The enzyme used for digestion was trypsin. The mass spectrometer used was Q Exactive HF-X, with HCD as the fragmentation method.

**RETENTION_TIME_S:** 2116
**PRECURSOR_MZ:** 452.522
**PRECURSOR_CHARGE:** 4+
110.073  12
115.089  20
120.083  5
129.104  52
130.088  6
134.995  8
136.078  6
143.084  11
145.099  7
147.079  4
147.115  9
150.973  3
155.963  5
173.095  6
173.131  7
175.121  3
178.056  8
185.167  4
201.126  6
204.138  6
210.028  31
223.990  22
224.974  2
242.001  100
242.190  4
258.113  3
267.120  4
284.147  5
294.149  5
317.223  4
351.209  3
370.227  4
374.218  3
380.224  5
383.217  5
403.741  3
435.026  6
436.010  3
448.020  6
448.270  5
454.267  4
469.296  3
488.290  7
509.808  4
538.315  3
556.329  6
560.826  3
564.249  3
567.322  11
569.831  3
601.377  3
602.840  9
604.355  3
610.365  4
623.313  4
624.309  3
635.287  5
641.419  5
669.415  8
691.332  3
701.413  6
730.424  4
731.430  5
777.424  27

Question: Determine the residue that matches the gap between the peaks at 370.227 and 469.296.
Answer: The spacing comes out at 99.069. That corresponds to valine (V), residue mass 99.068.

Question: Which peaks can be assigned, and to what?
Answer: 110.073: H immonium; 120.083: b2-NH3^2+; 129.104: y1-H2O; 130.088: y1-NH3; 147.115: y1; 204.138: y2; 317.223: y3; 351.209: y7^2+; 370.227: b3; 380.224: y11^3+; 403.741: b7^2+; 448.020: precursor-H2O^4+; 448.270: precursor-NH3^4+; 454.267: b8^2+; 469.296: b4; 538.315: b5-H2O; 556.329: b5; 560.826: y11-H2O^2+; 569.831: y11^2+; 604.355: y6; 641.419: a6; 669.415: b6; 701.413: y7

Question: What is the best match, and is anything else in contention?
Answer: RVNVSIHTAKPGMVIGK
Confidence in the match: firm, 99%
Alternative assignments: none close